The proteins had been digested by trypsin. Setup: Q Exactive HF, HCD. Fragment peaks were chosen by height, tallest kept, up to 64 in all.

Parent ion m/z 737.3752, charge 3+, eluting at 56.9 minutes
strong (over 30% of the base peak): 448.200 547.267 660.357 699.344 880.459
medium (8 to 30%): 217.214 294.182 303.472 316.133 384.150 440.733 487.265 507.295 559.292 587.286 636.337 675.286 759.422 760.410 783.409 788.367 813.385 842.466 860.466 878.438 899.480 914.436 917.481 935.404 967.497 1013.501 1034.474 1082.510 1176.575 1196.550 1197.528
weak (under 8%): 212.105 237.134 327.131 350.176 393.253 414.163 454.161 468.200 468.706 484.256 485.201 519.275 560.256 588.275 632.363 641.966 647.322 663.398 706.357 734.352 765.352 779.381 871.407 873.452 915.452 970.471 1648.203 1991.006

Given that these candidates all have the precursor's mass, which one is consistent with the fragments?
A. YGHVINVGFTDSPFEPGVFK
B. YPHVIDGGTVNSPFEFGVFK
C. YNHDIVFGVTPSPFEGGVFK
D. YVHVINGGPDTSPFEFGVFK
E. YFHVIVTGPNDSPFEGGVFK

Which one? E, YFHVIVTGPNDSPFEGGVFK. Matches among the b and y ions: 3 for A, 3 for B, 9 for C, 4 for D and 17 for E.

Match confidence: probable
Annotation: {"294.18": "y2", "393.25": "y3", "507.30": "y5", "636.34": "y6", "783.41": "y7", "880.46": "y8", "440.73": "y8++", "967.50": "y9", "484.26": "y9++", "1082.51": "y10", "1196.55": "y11", "448.20": "b3", "547.27": "b4", "660.36": "b5", "759.42": "b6", "860.47": "b7", "917.48": "b8", "873.45": "y17-NH3++", "842.47": "b7-H2O", "899.48": "b8-H2O", "779.38": "b14-NH3++", "519.28": "a4", "212.11": "internal PN", "237.13": "internal HV", "327.13": "internal PND", "384.15": "internal GPND", "414.16": "internal PNDS", "587.29": "internal PFEGGV"}